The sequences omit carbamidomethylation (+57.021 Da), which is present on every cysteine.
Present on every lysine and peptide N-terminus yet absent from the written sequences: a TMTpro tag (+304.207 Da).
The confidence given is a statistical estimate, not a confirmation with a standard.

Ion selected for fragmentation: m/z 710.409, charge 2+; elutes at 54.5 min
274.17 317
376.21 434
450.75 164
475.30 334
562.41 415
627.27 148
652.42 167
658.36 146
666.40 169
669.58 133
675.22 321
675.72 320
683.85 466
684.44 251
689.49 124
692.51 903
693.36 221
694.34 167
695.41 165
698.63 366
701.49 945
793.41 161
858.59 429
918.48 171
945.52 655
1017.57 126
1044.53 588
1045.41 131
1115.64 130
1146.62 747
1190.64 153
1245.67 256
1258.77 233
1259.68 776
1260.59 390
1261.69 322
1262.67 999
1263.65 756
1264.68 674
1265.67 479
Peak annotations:
y2 274.17
y8 858.59
y9 945.52
y10 1044.53
b1 376.21
b2 475.30
b3 562.41
b7 918.48
b8 1017.57
b9 1146.62
b10 1245.67
parent-H2O^2 701.49
y10 M+1 1045.41
Shortlist: {"AVSPTSAVEVR": "99%"}
Calculated monoisotopic mass: 1418.8054 Da | Matched intensity: 37% | Backbone bonds with an ion: 7 of 10 | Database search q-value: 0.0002 | Stretches of unproven order: P4-A7

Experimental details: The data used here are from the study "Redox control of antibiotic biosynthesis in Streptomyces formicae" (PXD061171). The material is from Streptomyces formicae. Conditions of this sample: material: whole-cell biomass; medium: SFM agar; time: 5 days growth. The protein sample was treated with trypsin for digestion. Note that the data were acquired on Orbitrap Eclipse with CID fragmentation. The fragment scans are low resolution (about ±0.5 m/z).